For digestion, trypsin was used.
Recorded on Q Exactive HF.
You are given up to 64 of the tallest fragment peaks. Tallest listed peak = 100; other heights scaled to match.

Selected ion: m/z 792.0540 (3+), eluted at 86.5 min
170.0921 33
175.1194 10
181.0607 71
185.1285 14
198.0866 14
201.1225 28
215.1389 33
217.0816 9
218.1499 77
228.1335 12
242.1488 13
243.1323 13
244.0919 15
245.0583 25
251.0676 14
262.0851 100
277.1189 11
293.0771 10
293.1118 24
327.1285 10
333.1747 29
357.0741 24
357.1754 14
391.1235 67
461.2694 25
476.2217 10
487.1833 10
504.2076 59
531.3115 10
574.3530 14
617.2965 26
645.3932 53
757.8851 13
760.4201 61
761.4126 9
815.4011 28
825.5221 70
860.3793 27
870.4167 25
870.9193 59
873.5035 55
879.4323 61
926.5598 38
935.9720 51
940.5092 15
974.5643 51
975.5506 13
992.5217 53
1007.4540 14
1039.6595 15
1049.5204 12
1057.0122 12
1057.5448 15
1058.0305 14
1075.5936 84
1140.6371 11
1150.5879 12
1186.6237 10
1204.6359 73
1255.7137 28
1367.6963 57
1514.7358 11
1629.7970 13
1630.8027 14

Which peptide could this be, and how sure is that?
NM(ox)ELLQDFYETTLDALKDAK (0.99)

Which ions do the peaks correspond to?
185.13 = int(AL); 198.09 = b2-CH4SO; 201.12 = y2-NH3; 215.14 = int(TL); 218.15 = y2; 242.15 = int(LQ); 243.13 = int(EL); 244.09 = int(QD); 245.06 = b2-NH3; 262.09 = b2; 293.11 = int(YE); 327.13 = b3-CH4SO; 333.17 = y3; 357.18 = int(LQD); 391.12 = b3; 461.27 = y4; 487.18 = b4-NH3; 504.21 = b4; 574.35 = y5; 617.30 = b5; 645.39 = y6; 757.89 = y13++; 760.42 = y7; 815.40 = y14++; 860.38 = b7; 870.42 = y15-H2O++; 870.92 = y15-NH3++; 873.50 = y8; 879.43 = y15++; 935.97 = y16++; 974.56 = y9; 992.52 = y17++; 1007.45 = b8; 1075.59 = y10; 1186.62 = y11-H2O; 1204.64 = y11; 1367.70 = y12; 1629.80 = y14; 1630.80 = y14 13C

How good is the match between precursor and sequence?
The m/z calculates to 792.0543, so the error is -0.3 ppm.

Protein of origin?
COP9 signalosome complex subunit 2 (100120074, A0A7M7GLA0), residues 125 to 144.